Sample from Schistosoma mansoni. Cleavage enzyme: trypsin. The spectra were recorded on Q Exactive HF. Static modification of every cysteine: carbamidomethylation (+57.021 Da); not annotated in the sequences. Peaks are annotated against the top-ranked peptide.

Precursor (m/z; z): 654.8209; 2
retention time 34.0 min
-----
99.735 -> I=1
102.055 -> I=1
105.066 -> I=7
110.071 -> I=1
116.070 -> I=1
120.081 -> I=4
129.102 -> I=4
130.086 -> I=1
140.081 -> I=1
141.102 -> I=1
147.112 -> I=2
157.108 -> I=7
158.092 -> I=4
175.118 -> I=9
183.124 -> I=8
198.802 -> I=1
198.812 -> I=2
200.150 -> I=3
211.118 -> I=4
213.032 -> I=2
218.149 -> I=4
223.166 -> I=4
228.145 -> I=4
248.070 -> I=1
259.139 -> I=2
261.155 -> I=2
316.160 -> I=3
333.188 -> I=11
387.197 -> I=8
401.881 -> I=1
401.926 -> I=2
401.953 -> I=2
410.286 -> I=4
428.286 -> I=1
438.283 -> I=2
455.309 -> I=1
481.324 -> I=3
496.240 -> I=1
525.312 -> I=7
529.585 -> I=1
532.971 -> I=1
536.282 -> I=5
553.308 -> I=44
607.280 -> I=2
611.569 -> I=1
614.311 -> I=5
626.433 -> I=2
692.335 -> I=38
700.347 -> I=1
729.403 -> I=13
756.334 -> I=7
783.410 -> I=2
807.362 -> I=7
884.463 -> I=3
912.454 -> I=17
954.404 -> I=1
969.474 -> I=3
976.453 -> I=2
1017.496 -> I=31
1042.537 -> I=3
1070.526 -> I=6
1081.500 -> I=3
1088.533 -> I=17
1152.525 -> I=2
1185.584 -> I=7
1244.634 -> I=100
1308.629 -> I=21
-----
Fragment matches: 175.118 [y1], 333.188 [y3], 756.334 [y6], 1081.500 [y9], 1152.525 [y10], 228.145 [b2], 438.283 [b4], 553.308 [b5], 700.347 [b6], 976.453 [b8], 157.108 [y1-H2O], 158.092 [y1-NH3], 259.139 [y2-NH3], 316.160 [y3-NH3], 692.335 [y6-CH4SO], 807.362 [y7-CH4SO], 1017.496 [y9-CH4SO], 1088.533 [y10-CH4SO], 211.118 [b2-NH3], 536.282 [b5-NH3], 783.410 [b7-CH4SO], 912.454 [b8-CH4SO], 969.474 [b9-CH4SO], 1070.526 [b10-CH4SO], 200.150 [a2], 410.286 [a4], 525.312 [a5], 1308.629 [p], 102.055 [E immonium], 120.081 [F immonium]
First choice: RAPIDM[Oxidation]FEGTR
ID confidence: confident
PTMs: oxidation on M6; Elemental formula: C55H89N17O18S; Intensity explained: 57%; Bonds covered: 7 of 10; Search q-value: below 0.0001; Observed mass: 1307.627 Da; Residues whose order the peaks leave open: P3-I4, F7-E8, G9-T10